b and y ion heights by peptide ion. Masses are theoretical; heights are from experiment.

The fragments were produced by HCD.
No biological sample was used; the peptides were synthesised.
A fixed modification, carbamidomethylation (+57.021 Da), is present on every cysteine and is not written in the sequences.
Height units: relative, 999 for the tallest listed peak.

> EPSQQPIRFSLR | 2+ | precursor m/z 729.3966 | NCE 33
175.1190	160 y1
288.2030	10 y2
375.2350	20 y3
508.8036	20 y8^2
522.3035	40 y4
570.2518	10 b5
572.8329	20 y9^2
616.3489	30 y10^2
664.8753	999 y11^2
888.5414	20 y7
1016.6000	10 y8
1283.6743	40 b11

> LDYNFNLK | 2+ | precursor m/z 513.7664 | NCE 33
147.1128	190 y1
229.1183	559 b2
260.1969	200 y2
374.2398	410 y3
392.1816	30 b3
399.7109	40 y6^2
506.2245	20 b4
521.3082	519 y4
635.3511	579 y5
767.3359	80 b6
798.4145	999 y6
913.4414	909 y7

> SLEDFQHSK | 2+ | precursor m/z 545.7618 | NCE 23
147.1128	40 y1
201.1234	410 b2
234.1448	130 y2
330.1660	70 b3
371.2037	110 y3
381.1825	20 y6^2
445.1929	80 b4
445.7038	340 y7^2
499.2623	50 y4
502.2458	140 y8^2
646.3307	140 y5
761.3577	390 y6
857.3788	70 b7
890.4003	999 y7
944.4108	40 b8

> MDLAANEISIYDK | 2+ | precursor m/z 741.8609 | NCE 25
147.1128	60 y1
247.0747	699 b2
262.1397	190 y2
360.1588	749 b3
425.2031	410 y3
431.1959	310 b4
502.2330	160 b5
538.2871	120 y4
562.2852	20 y10^2
616.2759	40 b6
618.8271	210 y11^2
625.3192	470 y5
738.4033	330 y6
745.3185	100 b7
858.4026	50 b8
867.4458	240 y7
945.4346	20 b9
981.4888	689 y8
1052.5259	999 y9
1058.5187	20 b10
1123.5630	699 y10
1236.6471	200 y11
1351.6740	120 y12

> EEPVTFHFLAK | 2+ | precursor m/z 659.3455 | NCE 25
147.1128	30 y1
218.1499	30 y2
259.0925	90 b2
331.2340	10 y3
356.1452	10 b3
432.2423	10 y7^2
478.3024	30 y4
530.3029	999 y9^2
594.8242	10 y10^2
615.3613	40 y5
762.4297	60 y6
863.4774	140 y7
962.5458	30 y8
1059.5986	150 y9

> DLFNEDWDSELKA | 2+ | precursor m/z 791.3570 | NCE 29
218.1499	629 y2
229.1183	999 b2
331.2340	290 y3
376.1867	250 b3
460.2766	110 y4
490.2296	90 b4
547.3086	330 y5
603.7673	30 y10^2
619.2722	170 b5
662.3356	320 y6
677.3015	160 y11^2
734.2991	60 b6
848.4149	370 y7
920.3785	30 b7
963.4418	549 y8
1035.4054	20 b8
1092.4844	410 y9
1122.4375	10 b9
1206.5273	639 y10
1251.4800	10 b10
1353.5957	190 y11
1364.5641	30 b11

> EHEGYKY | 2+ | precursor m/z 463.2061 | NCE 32
182.0812	999 y1
267.1088	719 b2
310.1761	370 y2
372.6692	140 b6^2
396.1514	280 b3
398.6848	270 y6^2
453.1729	200 b4
473.2395	40 y3
530.2609	130 y4
616.2361	180 b5
659.3035	170 y5
744.3311	110 b6
796.3624	30 y6

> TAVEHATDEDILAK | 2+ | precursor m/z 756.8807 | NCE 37
147.1128	589 y1
173.0921	689 b2
218.1499	729 y2
272.1605	200 b3
331.2340	420 y3
401.2031	70 b4
444.3181	200 y4
535.2253	80 b10^2
538.2620	390 b5
556.7828	140 y10^2
559.3450	60 y5
609.2991	320 b6
621.3041	20 y11^2
670.8383	30 y12^2
688.3876	60 y6
710.3468	110 b7
803.4146	60 y7
825.3737	150 b8
904.4622	180 y8
954.4163	100 b9
975.4993	240 y9
1069.4432	999 b10
1112.5582	90 y10
1182.5273	240 b11
1241.6008	50 y11
1295.6113	40 b12
1340.6692	20 y12